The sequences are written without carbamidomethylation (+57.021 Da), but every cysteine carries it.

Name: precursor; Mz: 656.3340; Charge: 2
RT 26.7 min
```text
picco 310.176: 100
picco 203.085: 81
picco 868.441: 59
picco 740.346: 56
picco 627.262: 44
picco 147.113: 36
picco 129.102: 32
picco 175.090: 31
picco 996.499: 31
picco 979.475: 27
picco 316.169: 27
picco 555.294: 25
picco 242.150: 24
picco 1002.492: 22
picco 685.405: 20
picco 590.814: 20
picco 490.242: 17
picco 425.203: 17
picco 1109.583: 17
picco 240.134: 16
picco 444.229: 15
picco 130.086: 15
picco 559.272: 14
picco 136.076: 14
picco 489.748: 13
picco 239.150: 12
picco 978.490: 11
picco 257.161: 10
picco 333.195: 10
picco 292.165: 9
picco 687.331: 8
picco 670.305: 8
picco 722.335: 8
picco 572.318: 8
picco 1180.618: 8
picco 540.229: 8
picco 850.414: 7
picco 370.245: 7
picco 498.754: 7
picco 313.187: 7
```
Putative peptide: MAIQKISDDYK
Posterior probability: 99%
Close rivals: none in contention
Molecular formula: C57H94N14O19S; Calculated monoisotopic mass: 1310.6540 Da; Precursor mass error: -0.5 ppm; Intensity explained: 92%; Observed mass: 1310.653 Da; Order not shown by the fragments: none
Labelled peaks:
```text
picco 310.176: 100 = y2
picco 203.085: 81 = b2
picco 868.441: 59 = y7
picco 740.346: 56 = y6
picco 627.262: 44 = y5
picco 147.113: 36 = y1
picco 129.102: 32 = y1-H2O
picco 175.090: 31 = a2
picco 996.499: 31 = y8
picco 979.475: 27 = y8-NH3
picco 316.169: 27 = b3
picco 555.294: 25 = y9++
picco 242.150: 24 = int(IQ)
picco 1002.492: 22 = b9
picco 685.405: 20 = b6
picco 590.814: 20 = y10++
picco 490.242: 17 = y8-NH3++
picco 425.203: 17 = y3
picco 1109.583: 17 = y9
picco 240.134: 16 = n/a
picco 444.229: 15 = b4
picco 130.086: 15 = y1-NH3
picco 559.272: 14 = n/a
picco 136.076: 14 = imm. Y
picco 489.748: 13 = y8-H2O++
picco 239.150: 12 = n/a
picco 978.490: 11 = y8-H2O
picco 257.161: 10 = int(QK)
picco 333.195: 10 = n/a
picco 292.165: 9 = y2-H2O
picco 687.331: 8 = n/a
picco 670.305: 8 = n/a
picco 722.335: 8 = y6-H2O
picco 572.318: 8 = b5
picco 1180.618: 8 = y10
picco 540.229: 8 = y4
picco 850.414: 7 = n/a
picco 370.245: 7 = int(IQK)
picco 498.754: 7 = y8++
picco 313.187: 7 = int(AIQ)
```

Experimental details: Recorded for this sample: run type: standard. Dissociation method: HCD. No biological sample was used; the peptides were synthesised.